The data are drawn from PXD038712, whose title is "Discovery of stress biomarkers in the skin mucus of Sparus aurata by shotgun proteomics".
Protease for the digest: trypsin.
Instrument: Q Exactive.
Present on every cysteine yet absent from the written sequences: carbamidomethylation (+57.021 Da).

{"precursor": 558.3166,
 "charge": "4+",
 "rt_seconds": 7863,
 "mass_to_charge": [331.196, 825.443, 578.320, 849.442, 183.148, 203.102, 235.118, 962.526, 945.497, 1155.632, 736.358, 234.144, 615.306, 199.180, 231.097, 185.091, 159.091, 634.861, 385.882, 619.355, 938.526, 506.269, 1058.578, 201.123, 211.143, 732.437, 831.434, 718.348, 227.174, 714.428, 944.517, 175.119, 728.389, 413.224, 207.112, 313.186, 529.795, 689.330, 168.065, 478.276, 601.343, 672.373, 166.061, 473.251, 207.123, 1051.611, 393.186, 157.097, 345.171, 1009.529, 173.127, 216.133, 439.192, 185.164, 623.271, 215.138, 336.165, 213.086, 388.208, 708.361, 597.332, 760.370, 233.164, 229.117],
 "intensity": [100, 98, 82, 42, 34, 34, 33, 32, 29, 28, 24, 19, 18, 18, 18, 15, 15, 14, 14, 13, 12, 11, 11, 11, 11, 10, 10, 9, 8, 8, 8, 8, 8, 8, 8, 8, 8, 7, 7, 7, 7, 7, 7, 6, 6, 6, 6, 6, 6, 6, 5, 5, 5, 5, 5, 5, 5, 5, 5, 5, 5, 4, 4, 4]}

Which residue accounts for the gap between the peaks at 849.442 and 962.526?
For a gap of 113.084, the match is leucine or isoleucine (L/I), with residue mass 113.084.

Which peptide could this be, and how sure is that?
TEPHTGLLLLPITERLDPSK (99%)

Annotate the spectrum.
y2 at 234.144 | y3 at 331.196 | y8 at 945.497 | y8++ at 473.251 | y9 at 1058.578 | y9++ at 529.795 | y10 at 1155.632 | y10++ at 578.320 | y10+++ at 385.882 | y11++ at 634.861 | b2 at 231.097 | b6 at 623.271 | b7 at 736.358 | b8 at 849.442 | b9 at 962.526 | y2-H2O at 216.133 | y3-H2O at 313.186 | y3-H2O++ at 157.097 | b2-H2O at 213.086 | b7-H2O at 718.348 | b8-H2O at 831.434 | b9-H2O at 944.517 | a2 at 203.102 | a7 at 708.361 | internal LP-CO at 183.148 | internal PS at 185.091 | internal LL-CO at 199.180 | internal LD-CO at 201.123 | internal PH-CO at 207.123 | internal LP at 211.143 | internal IT at 215.138 | internal LL at 227.174 | internal LD at 229.117 | internal PH at 235.118 | internal PHT at 336.165 | internal PHTG at 393.186 | internal PHTGL at 506.269 | internal PITER at 597.332 | internal PHTGLL at 619.355

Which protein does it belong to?
Desmoplakin b (LOC115591463, A0A671W225), residues 1922 to 1941.

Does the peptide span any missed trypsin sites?
Yes; the enzyme missed 1, after R15.

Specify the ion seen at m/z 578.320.
Assignment for m/z 578.320: y10++, i.e. the last 10 residues (PITERLDPSK), charge 2+.

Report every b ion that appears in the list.
b2, b6, b7, b8 and b9.